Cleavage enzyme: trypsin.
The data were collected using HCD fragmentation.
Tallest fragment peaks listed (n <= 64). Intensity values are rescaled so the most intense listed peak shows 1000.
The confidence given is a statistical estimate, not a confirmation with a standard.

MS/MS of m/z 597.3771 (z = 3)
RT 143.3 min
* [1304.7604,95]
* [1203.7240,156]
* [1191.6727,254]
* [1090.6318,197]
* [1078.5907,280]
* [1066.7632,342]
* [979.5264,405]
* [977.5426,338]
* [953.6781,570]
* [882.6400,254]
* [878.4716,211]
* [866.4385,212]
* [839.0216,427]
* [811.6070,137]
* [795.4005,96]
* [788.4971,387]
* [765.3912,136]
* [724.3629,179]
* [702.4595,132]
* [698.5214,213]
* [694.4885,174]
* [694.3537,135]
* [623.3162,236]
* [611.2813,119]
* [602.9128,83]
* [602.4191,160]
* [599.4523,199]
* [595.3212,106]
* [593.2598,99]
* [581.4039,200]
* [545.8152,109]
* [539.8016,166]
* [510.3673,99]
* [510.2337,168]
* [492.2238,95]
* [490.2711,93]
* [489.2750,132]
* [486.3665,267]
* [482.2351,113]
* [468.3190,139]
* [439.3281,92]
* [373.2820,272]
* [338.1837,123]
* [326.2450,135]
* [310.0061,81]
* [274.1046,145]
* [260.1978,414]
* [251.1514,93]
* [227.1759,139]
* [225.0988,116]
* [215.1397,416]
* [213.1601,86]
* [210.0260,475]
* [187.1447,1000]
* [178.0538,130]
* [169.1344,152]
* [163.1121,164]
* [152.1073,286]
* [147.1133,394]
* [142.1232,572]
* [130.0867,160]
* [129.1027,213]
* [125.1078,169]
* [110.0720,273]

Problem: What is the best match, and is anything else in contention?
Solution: LTGDLSHLAAIVILLLK
Match confidence: 0.99
Other possibilities: none found

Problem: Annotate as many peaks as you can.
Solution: 187.14 y3(2+), 953.68 y9, 839.02 y16(2+), 215.14 b2, 260.20 y2, 979.53 b10, 147.11 y1, 788.50 y15(2+), 1066.76 y10, 110.07 imm H, 373.28 y3, 486.37 y4, 882.64 y8, 1191.67 b12, 129.10 y1-18, 698.52 y6, 599.45 y5, 724.36 b7, 130.09 y1-17, 602.42 y11(2+), 274.10 int. TGD, 227.18 int. IL, 811.61 y7, 326.25 int. IVI, 338.18 int. LSH, 225.10 int. SH, 1304.76 b13, 251.15 int. HL, 439.33 int. IVIL, 213.16 int. IV

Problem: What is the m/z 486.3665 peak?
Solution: At m/z 486.3665 the ion is y4, which denotes the last 4 residues (LLLK), charge 1+.

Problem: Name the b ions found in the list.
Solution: b2, b7, b10, b12 and b13.

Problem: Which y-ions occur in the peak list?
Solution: y1, y2, y3, y4, y5, y6, y7, y8, y9, y10, y11, y15 and y16.

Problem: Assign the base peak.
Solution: The peak at m/z 187.1447 is assigned to y3(2+), which represents the last 3 residues (LLK), charge 2+.